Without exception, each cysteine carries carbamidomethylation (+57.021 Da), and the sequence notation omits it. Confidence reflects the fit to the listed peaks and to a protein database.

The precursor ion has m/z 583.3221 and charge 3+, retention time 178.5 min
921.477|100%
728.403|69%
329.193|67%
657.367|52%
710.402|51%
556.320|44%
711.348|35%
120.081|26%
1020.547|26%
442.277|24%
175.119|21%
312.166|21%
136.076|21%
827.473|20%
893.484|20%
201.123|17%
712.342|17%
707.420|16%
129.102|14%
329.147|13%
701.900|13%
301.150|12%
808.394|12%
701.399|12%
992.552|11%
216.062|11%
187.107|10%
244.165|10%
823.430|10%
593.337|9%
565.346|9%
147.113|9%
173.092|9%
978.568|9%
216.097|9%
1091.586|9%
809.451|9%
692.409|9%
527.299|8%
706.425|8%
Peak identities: 921.477 (b8), 728.403 (y7), 329.193 (y3), 657.367 (y6), 710.402 (y13^2), 556.320 (y5), 711.348 (b6), 1020.547 (b9), 442.277 (y4), 175.119 (y1), 312.166 (y3-17), 827.473 (y8), 893.484 (a8), 329.147 (b3), 701.900 (y13-17^2), 301.150 (a3), 808.394 (b7), 701.399 (y13-18^2), 992.552 (a9), 216.062 (b2), 593.337 (int. PREPL), 173.092 (int. AT), 216.097 (int. TN), 1091.586 (b10), 692.409 (int. PREPLV)
Plausible peptides:
  (carb)-GDLPREPLVATNLPGR - 99%
Chemical formula: C75H126N24O24 | Calculated mass: 1746.9377 Da | Mass error: +3.9 ppm | Matched intensity: 78% | Backbone bonds with an ion: 11 of 15 | Source protein: Lamina-associated polypeptide 2, isoform alpha (TMPO, P42166) | Protein positions: 249-264 | Observed mass: 1746.944 Da | Residues the ladder does not order: G1-D2, P4-E6, P14-G15

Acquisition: Species of origin: Homo sapiens. Conditions of this sample: material: cell line; strain: SNU119. Digested with trypsin. Frag. method: HCD.